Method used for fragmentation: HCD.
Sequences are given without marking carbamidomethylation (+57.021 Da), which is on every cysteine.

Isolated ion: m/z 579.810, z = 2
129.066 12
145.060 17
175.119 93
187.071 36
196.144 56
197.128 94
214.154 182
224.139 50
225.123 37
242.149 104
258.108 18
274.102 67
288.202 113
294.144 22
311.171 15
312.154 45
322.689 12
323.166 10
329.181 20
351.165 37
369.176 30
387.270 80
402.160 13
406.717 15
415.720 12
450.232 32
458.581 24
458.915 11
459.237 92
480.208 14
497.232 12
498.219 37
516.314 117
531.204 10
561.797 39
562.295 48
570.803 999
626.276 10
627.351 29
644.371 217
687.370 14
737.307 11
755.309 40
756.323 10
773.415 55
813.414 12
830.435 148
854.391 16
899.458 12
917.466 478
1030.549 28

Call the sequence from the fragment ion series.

A neutral mass of 1157.605 Da follows from the precursor at m/z 579.810 with charge 2+.

y-ion series, C-terminus onward, starting at 19.018 (water plus a proton):
y1 175.119: +156.101 = R
y2 288.202: +113.083 = L/I
y3 387.270: +99.068 = V
y4 516.314: +129.044 = E
y5 644.371: +128.057 = Q
y6 773.415: +129.044 = E
y7 830.435: +57.020 = G
y8 917.466: +87.031 = S
y9 1030.549: +113.083 = L/I
MH+ - last y ion: 128.06 = Q

Reading from the N-terminal end, the b series starts at a proton (1.007):
b2 242.149: +241.142 = a mass that would fit L/I + Q
b3 329.181: +87.032 = S

Peptide: QLSGEQEVLR | calculated mass: 1157.604 Da. These steps cannot tell L from I.

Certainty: confident
Fragment assignments: parent-H2O++ (570.80) | y8 (917.47) | y5 (644.37) | a2 (214.15) | y7 (830.44) | y4 (516.31) | y2 (288.20) | b2 (242.15) | y1 (175.12) | y8++ (459.24) | y3 (387.27) | int SGE (274.10) | y6 (773.42) | b2-H2O (224.14) | b3-NH3 (312.15) | b2-NH3 (225.12) | b5-NH3 (498.22) | int GE (187.07) | y8-H2O++ (450.23) | b4-NH3 (369.18) | y5-NH3 (627.35) | y9 (1030.55) | b3 (329.18) | int EQ (258.11) | int SG (145.06) | b8-NH3 (854.39) | b3-H2O (311.17) | y7-H2O++ (406.72) | int SGEQ (402.16) | y7++ (415.72) | y8-H2O (899.46) | b5-H2O (497.23) | y7-NH3 (813.41) | y5++ (322.69) | b6-NH3 (626.28)